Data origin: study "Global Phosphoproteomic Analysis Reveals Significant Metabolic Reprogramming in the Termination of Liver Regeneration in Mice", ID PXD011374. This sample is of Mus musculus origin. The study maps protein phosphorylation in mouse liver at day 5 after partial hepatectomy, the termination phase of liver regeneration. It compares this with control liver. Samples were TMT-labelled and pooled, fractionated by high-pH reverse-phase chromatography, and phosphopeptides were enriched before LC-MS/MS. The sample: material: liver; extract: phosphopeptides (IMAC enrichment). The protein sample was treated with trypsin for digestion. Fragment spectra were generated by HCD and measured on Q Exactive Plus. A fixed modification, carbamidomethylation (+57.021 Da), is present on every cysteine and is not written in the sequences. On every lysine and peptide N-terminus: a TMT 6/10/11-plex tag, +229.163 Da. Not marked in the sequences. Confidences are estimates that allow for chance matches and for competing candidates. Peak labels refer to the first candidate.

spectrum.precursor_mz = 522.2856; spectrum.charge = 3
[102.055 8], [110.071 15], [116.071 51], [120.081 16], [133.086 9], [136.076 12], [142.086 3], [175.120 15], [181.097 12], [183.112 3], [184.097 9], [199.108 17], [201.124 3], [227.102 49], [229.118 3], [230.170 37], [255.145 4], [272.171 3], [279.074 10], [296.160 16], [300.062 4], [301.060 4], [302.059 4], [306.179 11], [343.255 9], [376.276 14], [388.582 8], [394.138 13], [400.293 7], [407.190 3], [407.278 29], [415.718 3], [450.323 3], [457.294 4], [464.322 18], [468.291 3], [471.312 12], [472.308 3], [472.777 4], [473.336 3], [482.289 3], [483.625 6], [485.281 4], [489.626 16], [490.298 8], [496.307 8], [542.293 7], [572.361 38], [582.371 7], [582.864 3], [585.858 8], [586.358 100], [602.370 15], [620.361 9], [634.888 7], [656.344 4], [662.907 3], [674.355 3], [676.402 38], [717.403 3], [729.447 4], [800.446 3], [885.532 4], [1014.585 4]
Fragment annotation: 116.07 (y1 +P); 394.14 (y3 +PT(ph)); 343.26 (b1 +I); 471.31 (b2 +Q); 464.32 (b4^2 +VK); 586.36 (b6^2 +DE); 634.89 (b7^2 +P); 199.11 (y2-H3PO4); 279.07 (y2-H2O); 296.16 (y3-H3PO4); 676.40 (b8-H3PO4^2); 489.63 (parent-H3PO4^3); 227.10 (EP internal); 572.36 (VKD internal); 102.06 (imm E); 230.17 (cleaved tag)
Proposed peptide: IQVKDEPT(ph)P, confident
Theoretical neutral mass: 1563.8315 Da
Mass error: +2.2 ppm
Intensity explained: 58%
Bond coverage: 6 of 8
Protein match: Dehydrogenase/reductase SDR family member 13 (Dhrs13, Q5SS80)
Position in protein: 368-376
Organism: Mus musculus